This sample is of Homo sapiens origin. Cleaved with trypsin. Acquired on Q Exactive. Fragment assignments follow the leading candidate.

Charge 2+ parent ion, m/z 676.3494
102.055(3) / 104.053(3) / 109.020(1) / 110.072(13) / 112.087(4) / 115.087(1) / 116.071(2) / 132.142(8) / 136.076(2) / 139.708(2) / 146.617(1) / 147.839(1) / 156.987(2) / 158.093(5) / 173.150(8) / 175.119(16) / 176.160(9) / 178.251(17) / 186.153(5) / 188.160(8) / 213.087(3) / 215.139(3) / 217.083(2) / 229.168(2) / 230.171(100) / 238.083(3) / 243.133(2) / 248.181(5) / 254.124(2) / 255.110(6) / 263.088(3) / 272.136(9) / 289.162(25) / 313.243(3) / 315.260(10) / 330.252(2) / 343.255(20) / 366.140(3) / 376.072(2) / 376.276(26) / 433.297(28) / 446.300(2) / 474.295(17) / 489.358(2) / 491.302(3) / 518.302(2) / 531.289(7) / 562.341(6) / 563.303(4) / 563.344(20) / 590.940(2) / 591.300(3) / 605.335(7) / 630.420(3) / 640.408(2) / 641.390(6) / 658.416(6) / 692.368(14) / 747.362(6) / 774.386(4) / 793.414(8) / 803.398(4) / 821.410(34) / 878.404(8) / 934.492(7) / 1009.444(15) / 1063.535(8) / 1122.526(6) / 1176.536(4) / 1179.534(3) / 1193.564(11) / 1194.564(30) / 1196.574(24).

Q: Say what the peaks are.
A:
Imm-E	102.055
Imm-M	104.053
Imm-R-NH3	112.087
y1-NH3	158.093
y1	175.119
whole tag	230.171
y2-NH3	272.136
y2	289.162
a1	315.260
b1	343.255
a2	446.300
b2	474.295
y4	531.289
b3	605.335
b4	692.368
y6	747.362
a5	793.414
b5-H2O	803.398
b5	821.410
y7	878.404
b6	934.492
y8	1009.444
b7	1063.535

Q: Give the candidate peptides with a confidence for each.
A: {"[TMT6plex]-LMMSELENR": "99%"}

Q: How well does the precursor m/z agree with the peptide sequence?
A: The calculated m/z is 676.3492, so the error is +0.3 ppm.

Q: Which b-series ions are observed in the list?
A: b1, b2, b3, b4, b5, b6 and b7.